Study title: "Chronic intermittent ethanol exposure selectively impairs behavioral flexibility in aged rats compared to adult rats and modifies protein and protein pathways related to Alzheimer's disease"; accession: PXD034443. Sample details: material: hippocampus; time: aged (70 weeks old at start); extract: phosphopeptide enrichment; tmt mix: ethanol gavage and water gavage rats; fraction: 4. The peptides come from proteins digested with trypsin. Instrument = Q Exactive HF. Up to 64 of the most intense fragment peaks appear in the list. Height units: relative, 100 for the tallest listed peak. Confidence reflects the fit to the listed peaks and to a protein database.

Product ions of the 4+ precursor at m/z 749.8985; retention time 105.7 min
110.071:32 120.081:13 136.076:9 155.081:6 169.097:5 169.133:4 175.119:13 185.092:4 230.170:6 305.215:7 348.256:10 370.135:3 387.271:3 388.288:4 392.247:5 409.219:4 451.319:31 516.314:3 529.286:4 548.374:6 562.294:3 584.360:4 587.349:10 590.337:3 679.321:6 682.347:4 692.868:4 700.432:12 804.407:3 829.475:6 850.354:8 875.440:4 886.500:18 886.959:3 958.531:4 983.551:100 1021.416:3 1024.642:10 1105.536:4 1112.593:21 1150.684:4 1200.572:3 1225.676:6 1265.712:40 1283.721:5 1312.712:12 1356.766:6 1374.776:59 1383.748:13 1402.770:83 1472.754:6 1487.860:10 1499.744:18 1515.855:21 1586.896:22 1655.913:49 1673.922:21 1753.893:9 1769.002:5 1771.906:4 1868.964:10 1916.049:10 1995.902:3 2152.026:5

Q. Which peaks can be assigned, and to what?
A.
175.119: y1 +R
387.271: y3 +LV
516.314: y4 +E
587.349: y5 +A
700.432: y6 +L
829.475: y7 +E
886.500: y8 +G
983.551: y9 +P
1112.593: y10 +E
1225.676: y11 +L
1312.712: y12 +S
1383.748: y13 +A
1024.642: b3 +[+304.2071]-TWK[+304.2071]
682.347: b6++ +GS[+79.9663]D
562.294: b9+++ +HLA
1771.906: b10 +S
1150.684: b5-H3PO4
1265.712: b6-H3PO4
1402.770: b7-H3PO4
1515.855: b8-H3PO4
1586.896: b9-H3PO4
1673.922: b10-H3PO4
1753.893: b10-H2O
1916.049: b12-H3PO4
958.531: b12-H3PO4++
155.081: internal PG
409.219: internal HLAS
110.071: immonium H
305.215: whole tag

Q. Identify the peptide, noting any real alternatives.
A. {"[+304.2071]-TWK[+304.2071]GS[+79.9663]DHLASLEPGELAELVR": "85%", "[+304.2071]-T[+79.9663]WK[+304.2071]GSDHLASLEPGELAELVR": "10%"}

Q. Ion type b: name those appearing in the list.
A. b3, b6, b9 and b10.

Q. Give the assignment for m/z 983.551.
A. m/z 983.551 is assigned as y9, that is, the last 9 residues (PGELAELVR), charge 1+.

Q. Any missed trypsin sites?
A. 1 in total, after K3.